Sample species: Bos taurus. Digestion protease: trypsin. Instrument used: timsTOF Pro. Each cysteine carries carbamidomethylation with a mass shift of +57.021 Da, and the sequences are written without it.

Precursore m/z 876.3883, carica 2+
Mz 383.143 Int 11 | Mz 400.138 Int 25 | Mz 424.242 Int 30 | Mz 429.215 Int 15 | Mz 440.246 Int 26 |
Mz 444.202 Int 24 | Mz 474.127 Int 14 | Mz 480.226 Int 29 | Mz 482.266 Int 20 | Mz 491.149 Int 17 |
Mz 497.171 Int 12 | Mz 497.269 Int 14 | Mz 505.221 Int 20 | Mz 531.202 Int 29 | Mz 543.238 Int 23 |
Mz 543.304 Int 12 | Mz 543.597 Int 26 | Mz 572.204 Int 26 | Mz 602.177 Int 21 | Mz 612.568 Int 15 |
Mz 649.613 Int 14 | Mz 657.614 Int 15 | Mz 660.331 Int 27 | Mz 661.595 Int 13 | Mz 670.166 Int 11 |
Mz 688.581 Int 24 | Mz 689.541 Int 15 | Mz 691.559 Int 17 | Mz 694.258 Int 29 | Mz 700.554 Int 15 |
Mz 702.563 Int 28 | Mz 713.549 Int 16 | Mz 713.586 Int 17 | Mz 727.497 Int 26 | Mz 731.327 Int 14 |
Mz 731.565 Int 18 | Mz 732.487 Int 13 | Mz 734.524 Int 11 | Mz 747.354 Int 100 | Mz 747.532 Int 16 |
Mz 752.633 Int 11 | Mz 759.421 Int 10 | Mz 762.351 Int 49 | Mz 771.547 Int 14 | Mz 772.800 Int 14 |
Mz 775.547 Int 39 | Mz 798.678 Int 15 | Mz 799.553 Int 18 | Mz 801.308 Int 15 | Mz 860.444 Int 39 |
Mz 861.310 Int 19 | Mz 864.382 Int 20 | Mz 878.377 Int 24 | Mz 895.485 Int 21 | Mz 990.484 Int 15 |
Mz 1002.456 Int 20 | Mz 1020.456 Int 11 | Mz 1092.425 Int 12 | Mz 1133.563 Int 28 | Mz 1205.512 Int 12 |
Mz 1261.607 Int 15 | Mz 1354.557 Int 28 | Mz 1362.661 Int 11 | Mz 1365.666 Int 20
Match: NDCTQLCLSLNEER [high]
PTMs: only the fixed ones
Formula: C68H114N22O28S2
Matched intensity: 26%
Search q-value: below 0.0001
Neutral mass: 1750.762 Da
Residues the ladder does not order: N1-C3, N11-R14
Explained peaks:
internal SLNE 444.202
b4-NH3 474.127
b4 491.149
b5-NH3 602.177
y5 660.331
y6 747.354
y7 860.444
y8-H2O 1002.456
y8 1020.456
b9 1092.425
y9 1133.563
b10 1205.512
y10 1261.607
y11 1362.661